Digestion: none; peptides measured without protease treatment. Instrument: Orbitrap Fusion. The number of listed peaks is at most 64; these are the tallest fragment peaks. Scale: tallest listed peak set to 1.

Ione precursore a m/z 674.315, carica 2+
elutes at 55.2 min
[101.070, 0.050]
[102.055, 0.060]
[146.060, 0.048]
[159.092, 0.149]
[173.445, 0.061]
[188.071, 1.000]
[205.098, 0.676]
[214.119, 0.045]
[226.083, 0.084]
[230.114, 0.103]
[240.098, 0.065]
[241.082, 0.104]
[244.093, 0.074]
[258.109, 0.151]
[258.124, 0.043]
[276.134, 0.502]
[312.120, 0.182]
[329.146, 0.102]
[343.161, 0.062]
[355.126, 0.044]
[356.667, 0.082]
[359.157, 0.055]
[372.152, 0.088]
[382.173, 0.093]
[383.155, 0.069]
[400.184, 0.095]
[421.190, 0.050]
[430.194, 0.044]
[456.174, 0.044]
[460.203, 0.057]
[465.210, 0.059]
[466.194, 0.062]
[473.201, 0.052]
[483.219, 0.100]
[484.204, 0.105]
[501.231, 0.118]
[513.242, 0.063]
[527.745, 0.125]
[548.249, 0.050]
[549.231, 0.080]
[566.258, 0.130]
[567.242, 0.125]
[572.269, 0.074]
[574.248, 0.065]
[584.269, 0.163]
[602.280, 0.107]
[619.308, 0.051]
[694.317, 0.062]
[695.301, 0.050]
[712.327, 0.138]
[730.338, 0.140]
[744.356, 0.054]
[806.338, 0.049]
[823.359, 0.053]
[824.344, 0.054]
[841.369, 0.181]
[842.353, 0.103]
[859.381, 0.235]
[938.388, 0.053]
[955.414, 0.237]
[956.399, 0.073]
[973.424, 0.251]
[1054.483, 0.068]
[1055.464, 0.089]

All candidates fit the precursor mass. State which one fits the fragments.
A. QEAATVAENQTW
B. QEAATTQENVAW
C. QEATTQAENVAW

B; QEAATTQENVAW. b and y ions matched: 6 for A, 10 for B and 8 for C.

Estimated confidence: high
Labelled peaks: a1 (101.070), immonium E (102.055), immonium W (159.092), y1 (205.098), int NV (214.119), int EN-H2O (226.083), a2 (230.114), b2-H2O (240.098), b2-NH3 (241.082), int EN (244.093), b2 (258.109), y2-H2O (258.124), y2 (276.134), b3-NH3 (312.120), b3 (329.146), int ENV (343.161), int TQE (359.157), int QEN (372.152), b4-H2O (382.173), b4-NH3 (383.155), b4 (400.184), int TTQE (460.203), int TQEN (473.201), b5-H2O (483.219), b5-NH3 (484.204), b5 (501.231), b6-H2O (584.269), b6 (602.280), b7-H2O (712.327), b7 (730.338), b8-H2O (841.369), b8-NH3 (842.353), b8 (859.381), b9-H2O (955.414), b9-NH3 (956.399), b9 (973.424), b10-H2O (1054.483), b10-NH3 (1055.464)